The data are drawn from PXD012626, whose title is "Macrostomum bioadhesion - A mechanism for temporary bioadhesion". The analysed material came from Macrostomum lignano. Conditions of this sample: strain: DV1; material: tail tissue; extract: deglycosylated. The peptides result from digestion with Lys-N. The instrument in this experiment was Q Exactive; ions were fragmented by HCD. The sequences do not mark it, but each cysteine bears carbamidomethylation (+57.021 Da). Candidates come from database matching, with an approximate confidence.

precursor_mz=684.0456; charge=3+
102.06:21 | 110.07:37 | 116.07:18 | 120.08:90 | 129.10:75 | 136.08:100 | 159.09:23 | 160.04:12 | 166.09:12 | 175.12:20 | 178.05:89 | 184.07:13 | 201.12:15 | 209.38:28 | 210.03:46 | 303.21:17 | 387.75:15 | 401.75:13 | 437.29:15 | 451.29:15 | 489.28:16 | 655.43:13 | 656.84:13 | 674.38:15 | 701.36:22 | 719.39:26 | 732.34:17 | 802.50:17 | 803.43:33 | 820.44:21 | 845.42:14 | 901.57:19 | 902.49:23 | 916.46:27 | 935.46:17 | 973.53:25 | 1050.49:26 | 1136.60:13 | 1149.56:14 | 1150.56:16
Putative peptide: KRGSLIFVVDDTGSMGRVI (confidence 90%)
Formula: C89H152N26O27S
Calculated monoisotopic mass: 2049.1041 Da
Bond coverage: 7 of 18
Residues whose order the peaks leave open: K1-I6, G13-I19
Peak assignments: 120.08 immonium F, 719.39 y7, 1050.49 y10, 820.44 y8, 901.57 b8, 935.46 y9, 802.50 b7, 1150.56 y11 isotope, 451.29 b8²⁺, 1149.56 y11, 401.75 b7²⁺, 655.43 b6